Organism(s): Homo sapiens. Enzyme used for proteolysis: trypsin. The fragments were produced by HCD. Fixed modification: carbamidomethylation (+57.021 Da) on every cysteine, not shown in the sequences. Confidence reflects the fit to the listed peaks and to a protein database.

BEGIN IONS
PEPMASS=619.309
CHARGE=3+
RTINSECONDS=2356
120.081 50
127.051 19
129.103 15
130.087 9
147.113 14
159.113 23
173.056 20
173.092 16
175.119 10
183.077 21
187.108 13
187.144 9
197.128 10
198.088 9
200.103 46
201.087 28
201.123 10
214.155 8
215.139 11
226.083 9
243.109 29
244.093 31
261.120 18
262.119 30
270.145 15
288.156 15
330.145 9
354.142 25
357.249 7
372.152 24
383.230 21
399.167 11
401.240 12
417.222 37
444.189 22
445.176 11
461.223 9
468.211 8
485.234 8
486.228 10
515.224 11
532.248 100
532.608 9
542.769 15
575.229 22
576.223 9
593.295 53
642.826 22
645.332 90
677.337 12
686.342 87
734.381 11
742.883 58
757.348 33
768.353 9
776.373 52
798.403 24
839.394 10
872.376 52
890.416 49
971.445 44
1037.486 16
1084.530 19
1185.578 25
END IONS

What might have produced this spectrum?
{"GDAQISVTLVN(deam)HSEQEK": "98%"}

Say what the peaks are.
147.113 (y(1)), 757.348 (y(6)), 872.376 (y(7)), 971.445 (y(8)), 486.228 (y(8)^2), 1084.530 (y(9)), 542.769 (y(9)^2), 1185.578 (y(10)), 593.295 (y(10)^2), 642.826 (y(11)^2), 686.342 (y(12)^2), 742.883 (y(13)^2), 173.056 (b(2)), 244.093 (b(3)), 372.152 (b(4)), 485.234 (b(5)), 129.103 (y(1)-18), 130.087 (y(1)-17), 677.337 (y(12)-18^2), 798.403 (y(14)-17^2), 226.083 (b(3)-18), 354.142 (b(4)-18), 468.211 (b(5)-17), 270.145 (internal SVT-18), 288.156 (internal SVT), 401.240 (internal ISVT)

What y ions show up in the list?
y1, y6, y7, y8, y9, y10, y11, y12 and y13.

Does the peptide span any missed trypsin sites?
Zero missed sites.